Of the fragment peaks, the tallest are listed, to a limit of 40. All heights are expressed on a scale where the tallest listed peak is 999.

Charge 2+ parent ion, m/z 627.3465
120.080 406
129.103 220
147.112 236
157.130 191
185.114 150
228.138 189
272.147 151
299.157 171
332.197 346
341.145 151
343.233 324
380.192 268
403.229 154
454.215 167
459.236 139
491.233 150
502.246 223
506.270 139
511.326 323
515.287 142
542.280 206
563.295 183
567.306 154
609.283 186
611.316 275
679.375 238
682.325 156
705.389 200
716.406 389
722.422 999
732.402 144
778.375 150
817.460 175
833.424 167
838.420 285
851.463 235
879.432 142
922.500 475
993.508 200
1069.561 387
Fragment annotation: y1 +K (147.112) | y3 +PV (343.233) | y5 +PA (511.326) | y7 +PN (722.422) | y8 +E (851.463) | y9 +A (922.500) | y10 +F (1069.561) | b3 +ALF (332.197) | b4 +A (403.229) | y1-H2O (129.103) | y7-NH3 (705.389) | b6-H2O (611.316) | int(EPN) (341.145) | int(PNPA) (380.192) | F immonium (120.080)
Candidate: ALFAEPNPAPVK
Est. probability: 99%
Modifications: none
Formula: C59H92N14O16
Matched intensity: 52%
Backbone bonds with an ion: 7 of 11
Observed mass: 1252.678 Da

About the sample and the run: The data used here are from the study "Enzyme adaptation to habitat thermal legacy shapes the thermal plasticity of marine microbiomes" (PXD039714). Sediment microbial proteins extracted, stacking SDS-PAGE gel, in-gel trypsin digestion, C18 StageTip desalting, nanoLC C18 (75 µm x 15 cm) on TripleTOF 5600, searched against site metagenomes. The sample: organism: marine sediment microbial community; material: marine sediment proteome. Digest: trypsin. The spectra were recorded on TripleTOF 5600.